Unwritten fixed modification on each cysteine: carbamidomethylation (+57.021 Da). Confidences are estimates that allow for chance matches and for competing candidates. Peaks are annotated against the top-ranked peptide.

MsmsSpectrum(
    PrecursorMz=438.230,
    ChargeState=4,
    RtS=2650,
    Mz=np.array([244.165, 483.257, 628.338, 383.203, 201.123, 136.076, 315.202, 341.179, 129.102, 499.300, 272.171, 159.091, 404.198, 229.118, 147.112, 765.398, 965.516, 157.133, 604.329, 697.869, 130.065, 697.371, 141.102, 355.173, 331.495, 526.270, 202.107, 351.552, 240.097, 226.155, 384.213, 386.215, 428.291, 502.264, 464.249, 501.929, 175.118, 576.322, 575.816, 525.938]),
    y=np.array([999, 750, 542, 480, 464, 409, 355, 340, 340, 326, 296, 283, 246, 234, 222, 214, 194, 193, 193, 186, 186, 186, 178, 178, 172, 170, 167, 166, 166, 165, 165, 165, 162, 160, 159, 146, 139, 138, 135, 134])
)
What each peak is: {"y1 +R": 175.118, "y2 +P": 272.171, "y3 +N": 386.215, "y4 +L": 499.300, "y5 +E": 628.338, "y6 +H": 765.398, "y6++": 383.203, "y8 +SL": 965.516, "y8++": 483.257, "y9++ +K[GG]": 604.329, "y10++ +W": 697.371, "b2 +VE": 229.118, "b12+++": 525.938, "a2": 201.123, "Imm-W": 159.091, "b12+++ iso1": 526.270, "y10++ iso1": 697.869}
ID: VEQWK[GG]SLHELNPR
How sure: 99%
Modified residues: a diglycine remnant of ubiquitin on K5
Molecular formula: C77H120N24O23
Theoretical neutral mass: 1748.8958 Da
Share of listed intensity explained: 47%
Cleavages seen: 10 of 12
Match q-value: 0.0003
Taxon: Mus musculus
Measured neutral mass: 1748.891 Da
Order taken from the database: V1-E2, S6-L7

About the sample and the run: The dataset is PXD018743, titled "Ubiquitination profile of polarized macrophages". Source organism: Mus musculus. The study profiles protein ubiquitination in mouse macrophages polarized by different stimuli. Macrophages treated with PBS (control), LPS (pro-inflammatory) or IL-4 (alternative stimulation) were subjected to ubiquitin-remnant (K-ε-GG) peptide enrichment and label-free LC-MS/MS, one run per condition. enzyme=trypsin. The instrument was Q Exactive, and the fragmentation method was HCD.